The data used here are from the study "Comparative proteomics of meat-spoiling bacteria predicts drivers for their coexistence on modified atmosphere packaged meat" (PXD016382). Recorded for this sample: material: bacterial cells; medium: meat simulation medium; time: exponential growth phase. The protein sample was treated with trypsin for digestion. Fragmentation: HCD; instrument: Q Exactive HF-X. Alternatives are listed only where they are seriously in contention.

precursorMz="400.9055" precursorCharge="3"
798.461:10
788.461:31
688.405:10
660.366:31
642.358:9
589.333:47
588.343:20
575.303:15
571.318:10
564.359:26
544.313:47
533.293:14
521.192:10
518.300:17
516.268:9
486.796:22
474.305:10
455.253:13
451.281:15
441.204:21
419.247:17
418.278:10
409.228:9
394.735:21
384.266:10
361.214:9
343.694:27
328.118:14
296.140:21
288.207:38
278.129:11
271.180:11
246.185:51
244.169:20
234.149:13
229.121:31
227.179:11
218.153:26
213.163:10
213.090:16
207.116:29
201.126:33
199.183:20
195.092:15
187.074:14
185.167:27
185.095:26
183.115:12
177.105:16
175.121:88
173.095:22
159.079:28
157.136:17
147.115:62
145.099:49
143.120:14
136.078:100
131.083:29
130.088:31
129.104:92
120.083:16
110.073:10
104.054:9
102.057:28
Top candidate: IDALKEEALAK (prob. 99%)
Modified residues: none; Formula: C53H93N13O18; Calculated mass: 1199.6762 Da; Precursor error: +15.4 ppm; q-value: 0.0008; Species: Carnobacterium maltaromaticum
Peak labels: 102.057 (imm(E)), 129.104 (y1-H2O), 130.088 (y1-NH3), 147.115 (y1), 201.126 (a2), 218.153 (y2), 229.121 (b2), 384.266 (y4-H2O), 394.735 (y7^2), 451.281 (y8^2), 486.796 (y9^2), 544.313 (y10^2), 642.358 (y6-H2O), 660.366 (y6), 788.461 (y7)